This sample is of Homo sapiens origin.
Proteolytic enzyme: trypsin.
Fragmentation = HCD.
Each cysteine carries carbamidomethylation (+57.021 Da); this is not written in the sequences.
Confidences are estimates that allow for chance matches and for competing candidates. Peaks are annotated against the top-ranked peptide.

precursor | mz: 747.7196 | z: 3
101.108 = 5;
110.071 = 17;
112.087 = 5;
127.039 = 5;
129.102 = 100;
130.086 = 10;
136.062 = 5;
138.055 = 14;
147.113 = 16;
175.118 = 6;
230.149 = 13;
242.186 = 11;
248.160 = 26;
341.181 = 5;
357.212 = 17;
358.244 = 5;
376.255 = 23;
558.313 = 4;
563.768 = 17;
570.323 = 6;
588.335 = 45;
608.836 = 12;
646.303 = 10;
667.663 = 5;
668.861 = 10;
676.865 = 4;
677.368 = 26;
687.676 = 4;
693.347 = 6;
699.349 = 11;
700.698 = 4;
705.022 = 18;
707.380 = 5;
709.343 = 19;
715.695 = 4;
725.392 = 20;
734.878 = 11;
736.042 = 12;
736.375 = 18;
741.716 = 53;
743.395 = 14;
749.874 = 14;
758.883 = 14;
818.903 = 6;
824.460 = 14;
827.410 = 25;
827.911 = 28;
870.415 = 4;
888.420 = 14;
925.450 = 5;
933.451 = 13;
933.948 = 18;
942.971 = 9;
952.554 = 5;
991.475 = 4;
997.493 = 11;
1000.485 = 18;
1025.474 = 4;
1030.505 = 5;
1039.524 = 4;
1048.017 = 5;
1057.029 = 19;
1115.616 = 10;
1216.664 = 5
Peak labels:
y1 147.113
y2 248.160
y3 376.255
y5 588.335
y6 725.392
y7 824.460
y8 952.554
y9 1115.616
y9++ 558.313
y10 1216.664
y10++ 608.836
y11++ 677.368
y12++ 734.878
y15++ 942.971
y16++ 1000.485
y17++ 1057.029
y17+++ 705.022
b2 242.186
b3 357.212
b7 888.420
b8 1025.474
b9++ 563.768
b11++ 709.343
b12++ 758.883
b13++ 827.410
b15++ 933.451
b16++ 997.493
b17++ 1048.017
y1-H2O 129.102
y1-NH3 130.086
y2-H2O 230.149
y3-H2O 358.244
y5-H2O 570.323
y6-H2O 707.380
y16-H2O++ 991.475
b7-H2O 870.415
b12-H2O++ 749.874
b13-NH3++ 818.903
a1 101.108
p-H2O+++ 741.716
internal PDK 341.181
H immonium 110.071
b13++ isotope 827.911
b15++ isotope 933.948
ID: KLDQCKDHTYKVHPDKTK, 99%
Modified residues: only the fixed ones
Elemental formula: C97H157N29O30S
Precursor error: -0.1 ppm
Bonds covered: 14 of 17
Source protein: Nebulin (NEB, P20929)
Neutral mass: 2240.137 Da
Order taken from the database: Q4-K6, P14-D15